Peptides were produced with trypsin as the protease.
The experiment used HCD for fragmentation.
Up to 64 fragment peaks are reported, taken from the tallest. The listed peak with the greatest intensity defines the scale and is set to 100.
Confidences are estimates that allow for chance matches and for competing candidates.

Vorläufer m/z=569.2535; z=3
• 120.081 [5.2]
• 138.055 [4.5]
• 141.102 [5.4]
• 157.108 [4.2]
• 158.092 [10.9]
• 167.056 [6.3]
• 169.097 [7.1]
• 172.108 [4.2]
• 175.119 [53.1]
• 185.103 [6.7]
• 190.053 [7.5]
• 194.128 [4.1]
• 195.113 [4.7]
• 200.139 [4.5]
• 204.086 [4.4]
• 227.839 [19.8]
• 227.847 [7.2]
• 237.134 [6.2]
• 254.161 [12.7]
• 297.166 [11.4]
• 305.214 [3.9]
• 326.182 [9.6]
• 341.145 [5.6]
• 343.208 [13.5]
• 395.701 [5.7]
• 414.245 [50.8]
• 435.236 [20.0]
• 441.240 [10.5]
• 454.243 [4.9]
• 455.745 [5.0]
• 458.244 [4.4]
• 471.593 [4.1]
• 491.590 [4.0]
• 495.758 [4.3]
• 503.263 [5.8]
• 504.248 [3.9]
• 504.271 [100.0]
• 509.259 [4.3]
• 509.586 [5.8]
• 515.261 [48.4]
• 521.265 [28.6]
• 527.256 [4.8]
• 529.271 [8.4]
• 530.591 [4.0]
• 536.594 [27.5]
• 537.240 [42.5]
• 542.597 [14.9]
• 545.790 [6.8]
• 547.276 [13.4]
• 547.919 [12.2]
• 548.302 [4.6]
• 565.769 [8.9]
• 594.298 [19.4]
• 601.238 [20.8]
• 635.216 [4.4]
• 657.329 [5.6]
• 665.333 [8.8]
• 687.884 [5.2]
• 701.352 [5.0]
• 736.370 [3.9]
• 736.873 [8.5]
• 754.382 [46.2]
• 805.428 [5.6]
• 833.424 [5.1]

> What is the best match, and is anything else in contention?
1. [Acetyl]-M[Oxidation]DGRT[Phospho]PRPQDAPAR (firm)

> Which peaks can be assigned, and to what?
175.119: y1, 343.208: y3, 172.108: y3²⁺, 414.245: y4, 529.271: y5, 657.329: y6, 754.382: y7, 455.745: y8²⁺, 504.271: y9²⁺, 190.053: b1, 157.108: y1-H2O, 158.092: y1-NH3, 326.182: y3-NH3, 736.370: y7-H2O, 495.758: y9-NH3²⁺, 545.790: y10-H3PO4²⁺, 601.238: b5-H3PO4, 635.216: b5-CH4SO, 536.594: precursor-H3PO4³⁺, 547.919: precursor-CH4SO³⁺, 141.102: internal AP-CO, 169.097: internal AP, 254.161: internal PR, 341.145: internal PQD, 594.298: internal PRPQD, 665.333: internal PRPQDA

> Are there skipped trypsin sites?
Yes: after R4 (1 in all).

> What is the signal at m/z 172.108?
m/z 172.108 is identified as y3²⁺, representing the last 3 residues (PAR), charge 2+.

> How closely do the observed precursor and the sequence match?
By calculation the m/z is 569.2540, which means an error of -1.0 ppm.